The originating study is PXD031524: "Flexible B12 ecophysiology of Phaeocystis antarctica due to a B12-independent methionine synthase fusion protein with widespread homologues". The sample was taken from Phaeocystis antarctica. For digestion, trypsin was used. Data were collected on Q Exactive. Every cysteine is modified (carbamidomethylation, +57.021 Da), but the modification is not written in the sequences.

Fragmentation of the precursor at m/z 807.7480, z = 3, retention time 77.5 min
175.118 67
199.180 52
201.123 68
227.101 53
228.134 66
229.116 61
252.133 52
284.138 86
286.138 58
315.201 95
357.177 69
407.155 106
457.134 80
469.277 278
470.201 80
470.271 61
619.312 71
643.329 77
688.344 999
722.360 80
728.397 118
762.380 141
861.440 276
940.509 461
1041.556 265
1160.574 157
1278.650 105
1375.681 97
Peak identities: 688.34 y15^2+, 469.28 y5, 407.16 int NEY, 1278.65 y14, 1375.68 y15, 315.20 y3, 619.31 b5, 357.18 b3, 201.12 y2-NH3, 228.13 b2, 286.14 int LGD, 252.13 int PPG
Possible sequences:
1) INEYVISNIPPGPLGDDGTPGPAK (probable, 90%)
Mods: none
Formula: C108H169N27O36
Calculated mass: 2420.2224 Da
Bond coverage: 7 of 23
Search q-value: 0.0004
Taxon: Phaeocystis antarctica
Order taken from the database: I1-N2, Y4-V5, I6-I9, P11-T19, P20-G21, P22-K24